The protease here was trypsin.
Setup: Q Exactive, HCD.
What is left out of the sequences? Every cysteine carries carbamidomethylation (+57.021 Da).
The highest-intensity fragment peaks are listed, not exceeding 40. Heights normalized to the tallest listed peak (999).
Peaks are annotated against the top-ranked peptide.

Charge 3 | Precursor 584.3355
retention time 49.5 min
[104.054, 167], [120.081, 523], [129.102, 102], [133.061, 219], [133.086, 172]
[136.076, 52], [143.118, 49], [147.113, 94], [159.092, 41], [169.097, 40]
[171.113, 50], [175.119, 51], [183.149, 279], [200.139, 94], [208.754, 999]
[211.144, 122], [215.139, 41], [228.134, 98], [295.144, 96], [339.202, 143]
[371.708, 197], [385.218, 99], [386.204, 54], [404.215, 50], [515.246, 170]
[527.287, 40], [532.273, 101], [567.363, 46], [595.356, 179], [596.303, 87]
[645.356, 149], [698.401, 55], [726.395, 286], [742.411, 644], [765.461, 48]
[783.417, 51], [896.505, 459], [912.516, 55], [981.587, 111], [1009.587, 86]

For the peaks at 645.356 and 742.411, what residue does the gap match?
Gap: 97.055 | Match: proline (P) | Residue mass: 97.053

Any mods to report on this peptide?
No, none to report.

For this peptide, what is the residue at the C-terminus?
K (lysine).

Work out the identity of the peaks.
147.113	y1
404.215	y3
532.273	y4
645.356	y5
742.411	y6
371.708	y6 2+
912.516	y8
385.218	b3
595.356	b5
726.395	b6
896.505	b8
1009.587	b9
129.102	y1-H2O
386.204	y3-H2O
515.246	y4-NH3
567.363	a5
698.401	a6
981.587	a9
143.118	internal LG-CO
171.113	internal LG
183.149	internal PL-CO
211.144	internal PL
339.202	internal PLQ
596.303	internal PLQQE
104.054	immonium M

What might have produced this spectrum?
- LRDPLMLGLPLQQEK [secure, 99%]

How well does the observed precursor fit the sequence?
The m/z should be 584.3343 in theory, so the error is +2.0 ppm.

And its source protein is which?
Calcium uniporter protein (A0A1I8H5A7), residues 305 to 319; number of other genes with the same peptide: 3.